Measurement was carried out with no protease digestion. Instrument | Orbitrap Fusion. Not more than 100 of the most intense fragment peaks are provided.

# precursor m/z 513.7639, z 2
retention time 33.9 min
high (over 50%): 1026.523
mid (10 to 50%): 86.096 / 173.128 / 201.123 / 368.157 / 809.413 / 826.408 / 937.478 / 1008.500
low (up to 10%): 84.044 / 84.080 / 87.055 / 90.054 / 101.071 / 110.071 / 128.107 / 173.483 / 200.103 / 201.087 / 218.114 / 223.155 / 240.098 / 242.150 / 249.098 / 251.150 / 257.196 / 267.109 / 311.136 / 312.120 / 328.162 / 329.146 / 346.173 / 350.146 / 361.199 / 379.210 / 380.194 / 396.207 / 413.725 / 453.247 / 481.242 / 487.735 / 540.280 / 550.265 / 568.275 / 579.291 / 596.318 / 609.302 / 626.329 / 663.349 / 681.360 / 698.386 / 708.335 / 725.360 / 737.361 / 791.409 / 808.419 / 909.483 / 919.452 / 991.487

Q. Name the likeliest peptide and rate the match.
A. SLTEHIQQA
Estimated confidence: secure, 99%

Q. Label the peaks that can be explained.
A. 90.054 -> y1; 218.114 -> y2; 346.173 -> y3; 596.318 -> y5; 725.360 -> y6; 826.408 -> y7; 201.123 -> b2; 568.275 -> b5; 681.360 -> b6; 809.413 -> b7; 937.478 -> b8; 200.103 -> y2-H2O; 201.087 -> y2-NH3; 328.162 -> y3-H2O; 329.146 -> y3-NH3; 579.291 -> y5-NH3; 708.335 -> y6-NH3; 550.265 -> b5-H2O; 663.349 -> b6-H2O; 791.409 -> b7-H2O; 396.207 -> b7-H2O^2; 173.128 -> a2; 540.280 -> a5; 909.483 -> a8; 1026.523 -> parent; 223.155 -> internal HI-CO; 242.150 -> internal IQ; 249.098 -> internal EH-H2O; 251.150 -> internal HI; 267.109 -> internal EH; 350.146 -> internal TEH-H2O; 368.157 -> internal TEH; 379.210 -> internal HIQ; 380.194 -> internal EHI; 481.242 -> internal LTEH; 84.044 -> imm E-H2O; 86.096 -> imm L/I; 101.071 -> imm Q; 110.071 -> imm H

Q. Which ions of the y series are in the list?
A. y1, y2, y3, y5, y6 and y7.

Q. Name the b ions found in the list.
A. b2, b5, b6, b7 and b8.

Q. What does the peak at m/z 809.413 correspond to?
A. m/z 809.413: b7, the first 7 residues (SLTEHIQ), charge 1+.

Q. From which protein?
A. Zinc finger protein 423 (ZNF423, Q2M1K9), residues 531 to 539.